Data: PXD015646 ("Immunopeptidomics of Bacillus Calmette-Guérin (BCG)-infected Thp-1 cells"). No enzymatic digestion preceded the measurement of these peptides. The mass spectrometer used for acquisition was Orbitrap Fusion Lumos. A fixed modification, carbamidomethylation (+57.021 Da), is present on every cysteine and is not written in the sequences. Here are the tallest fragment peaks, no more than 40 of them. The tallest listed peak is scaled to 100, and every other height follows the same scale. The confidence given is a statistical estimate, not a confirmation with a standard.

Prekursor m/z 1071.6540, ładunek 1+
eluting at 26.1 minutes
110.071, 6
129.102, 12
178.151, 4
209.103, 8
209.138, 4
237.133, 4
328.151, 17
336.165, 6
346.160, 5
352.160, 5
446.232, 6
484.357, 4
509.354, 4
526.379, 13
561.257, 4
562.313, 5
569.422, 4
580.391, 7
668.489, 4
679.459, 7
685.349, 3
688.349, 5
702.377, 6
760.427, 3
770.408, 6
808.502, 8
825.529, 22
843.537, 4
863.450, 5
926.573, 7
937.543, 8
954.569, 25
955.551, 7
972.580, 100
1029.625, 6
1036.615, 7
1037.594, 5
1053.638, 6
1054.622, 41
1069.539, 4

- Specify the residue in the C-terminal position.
  V (valine).

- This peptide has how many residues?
  The peptide has 9 residues.

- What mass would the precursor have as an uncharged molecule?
  The value is 1070.647 Da, the product of (m/z − 1.00728) and 1.

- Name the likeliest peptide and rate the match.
  1) KLKRAVEEV (confident, 99%)

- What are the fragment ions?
  m/z 702.377: y_6
m/z 526.379: b_4
m/z 825.529: b_7
m/z 954.569: b_8
m/z 685.349: y_6-17
m/z 509.354: b_4-17
m/z 580.391: b_5-17
m/z 679.459: b_6-17
m/z 808.502: b_7-17
m/z 937.543: b_8-17
m/z 926.573: a_8
m/z 1053.638: p-18
m/z 1054.622: p-17